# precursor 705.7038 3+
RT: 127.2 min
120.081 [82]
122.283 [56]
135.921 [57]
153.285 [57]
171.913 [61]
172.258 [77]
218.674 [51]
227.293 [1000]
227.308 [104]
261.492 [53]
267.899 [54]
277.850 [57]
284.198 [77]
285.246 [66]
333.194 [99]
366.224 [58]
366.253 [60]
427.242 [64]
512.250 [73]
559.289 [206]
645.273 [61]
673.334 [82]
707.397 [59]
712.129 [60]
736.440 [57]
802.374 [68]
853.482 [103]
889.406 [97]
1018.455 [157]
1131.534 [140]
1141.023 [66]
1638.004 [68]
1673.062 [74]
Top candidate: LGLSSIVNSIIESENPEWK
Match confidence: 90%
Close rivals: none
Chemical formula: C94H151N23O32; Calculated mass: 2114.0895 Da; Backbone bonds with an ion: 8 of 18; Neutral mass: 2114.090 Da; Residues the ladder does not order: L1-L3, S4-I10, P16-E17, W18-K19
Fragment matches:
333.194,y2
559.289,y4
673.334,y5
802.374,y6
889.406,y7
1018.455,y8
1131.534,y9
284.198,b3
853.482,b9-H2O

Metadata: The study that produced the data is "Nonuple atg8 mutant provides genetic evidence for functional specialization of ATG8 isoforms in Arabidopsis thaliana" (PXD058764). The sample material stems from Arabidopsis thaliana. enzyme=trypsin. The fragmentation method was HCD, and the measurements were made on Orbitrap Exploris 480.